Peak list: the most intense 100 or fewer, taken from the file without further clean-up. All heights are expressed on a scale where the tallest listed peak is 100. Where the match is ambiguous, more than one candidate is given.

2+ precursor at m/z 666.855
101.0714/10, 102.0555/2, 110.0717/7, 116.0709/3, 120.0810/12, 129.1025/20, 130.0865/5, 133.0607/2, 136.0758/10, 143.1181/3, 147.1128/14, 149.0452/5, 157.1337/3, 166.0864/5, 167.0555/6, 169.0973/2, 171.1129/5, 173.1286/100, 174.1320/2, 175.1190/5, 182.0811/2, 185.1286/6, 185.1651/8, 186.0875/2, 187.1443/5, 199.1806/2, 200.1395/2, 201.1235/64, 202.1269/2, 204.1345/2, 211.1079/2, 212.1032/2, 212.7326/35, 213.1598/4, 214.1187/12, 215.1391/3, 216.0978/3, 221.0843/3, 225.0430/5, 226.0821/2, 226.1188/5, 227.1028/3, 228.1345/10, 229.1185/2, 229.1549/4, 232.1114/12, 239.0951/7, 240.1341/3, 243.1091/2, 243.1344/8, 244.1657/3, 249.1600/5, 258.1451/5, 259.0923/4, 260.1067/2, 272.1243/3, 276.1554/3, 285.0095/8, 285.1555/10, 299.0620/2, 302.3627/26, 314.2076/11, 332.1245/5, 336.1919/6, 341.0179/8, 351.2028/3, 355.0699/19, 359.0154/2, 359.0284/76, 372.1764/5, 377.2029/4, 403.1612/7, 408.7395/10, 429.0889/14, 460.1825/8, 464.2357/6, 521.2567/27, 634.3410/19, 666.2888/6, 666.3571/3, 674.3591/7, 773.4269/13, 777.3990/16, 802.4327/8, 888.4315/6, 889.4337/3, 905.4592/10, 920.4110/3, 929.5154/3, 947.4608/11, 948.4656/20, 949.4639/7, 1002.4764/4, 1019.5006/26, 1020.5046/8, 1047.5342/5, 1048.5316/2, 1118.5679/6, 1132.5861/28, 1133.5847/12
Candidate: TVLNQE(+14.02)LGSTEK
ID confidence: good, 90%
Explained intensity: 43%; Backbone bonds with an ion: 10 of 11; Precursor neutral mass: 1331.695 Da
Annotation: 173.1286: a2+; 201.1235: b2+; 1132.5861: y10+; 521.2567: y5+; 1019.5006: y9+; 129.1025: y1-H2O+; 634.3410: y6+; 777.3990: y7+; 147.1128: y1+; 1133.5847: y10+ M+1; 314.2076: b3+; 101.0714: immonium Q; 905.4592: y8+; 1020.5046: y9+ M+1; 888.4315: y8-NH3+; 464.2357: y4+; 258.1451: y2-H2O+; 130.0865: y1-NH3+; 1002.4764: y9-NH3+; 377.2029: y3+; 276.1554: y2+; 889.4337: y8-NH3+ M+1; 174.1320: a2+ M+1; 202.1269: b2+ M+1; 102.0555: immonium E

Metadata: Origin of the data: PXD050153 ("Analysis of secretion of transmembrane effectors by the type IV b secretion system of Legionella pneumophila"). Material from Legionella pneumophila was analysed. Cleavage enzyme: trypsin. MS instrument: Q Exactive | fragmentation: HCD.